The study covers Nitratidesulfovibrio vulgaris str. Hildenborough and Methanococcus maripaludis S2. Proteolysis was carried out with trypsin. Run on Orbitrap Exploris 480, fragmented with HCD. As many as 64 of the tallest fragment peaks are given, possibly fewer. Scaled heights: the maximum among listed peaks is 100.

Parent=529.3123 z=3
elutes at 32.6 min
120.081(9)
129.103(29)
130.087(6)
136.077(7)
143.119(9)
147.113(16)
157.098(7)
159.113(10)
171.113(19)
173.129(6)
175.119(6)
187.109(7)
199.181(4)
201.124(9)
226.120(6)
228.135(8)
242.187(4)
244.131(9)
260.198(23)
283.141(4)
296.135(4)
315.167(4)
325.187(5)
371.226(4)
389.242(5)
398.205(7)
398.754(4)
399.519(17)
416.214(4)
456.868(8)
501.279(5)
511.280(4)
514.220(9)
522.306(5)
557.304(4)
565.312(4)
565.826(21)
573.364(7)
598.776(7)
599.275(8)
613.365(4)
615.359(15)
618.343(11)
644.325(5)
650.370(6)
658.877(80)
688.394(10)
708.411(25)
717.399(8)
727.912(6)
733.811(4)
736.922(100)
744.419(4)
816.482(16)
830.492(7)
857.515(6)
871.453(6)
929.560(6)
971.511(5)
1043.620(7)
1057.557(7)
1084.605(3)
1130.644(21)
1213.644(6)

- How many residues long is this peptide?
  Peptide length = 15 residues.

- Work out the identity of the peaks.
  {"147.113": "y1", "260.198": "y2", "389.242": "y3", "573.364": "y5", "688.394": "y6", "816.482": "y7", "929.560": "y8", "1043.620": "y9", "522.306": "y9²⁺", "1130.644": "y10", "565.826": "y10²⁺", "615.359": "y11²⁺", "658.877": "y12²⁺", "708.411": "y13²⁺", "736.922": "y14²⁺", "171.113": "b2", "1084.605": "b11", "129.103": "y1-H2O", "130.087": "y1-NH3", "371.226": "y3-H2O", "557.304": "y10-NH3²⁺", "650.370": "y12-NH3²⁺", "727.912": "y14-H2O²⁺", "143.119": "a2", "242.187": "a3", "157.098": "internal-GV", "159.113": "internal-VS-CO", "187.109": "internal-VS", "228.135": "internal-NL", "244.131": "internal-KD", "315.167": "internal-SNL"}

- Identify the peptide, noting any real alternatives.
  IGVSVSNLKDALEIK
Probability: 0.99

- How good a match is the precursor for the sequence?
  The theoretical value, m/z 529.3102, yields a relative error of +4.0 ppm.

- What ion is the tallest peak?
  Peak m/z 736.922 -> y14²⁺: the last 14 residues (GVSVSNLKDALEIK), charge 2+.

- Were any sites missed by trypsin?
  The sequence shows 1: after K9.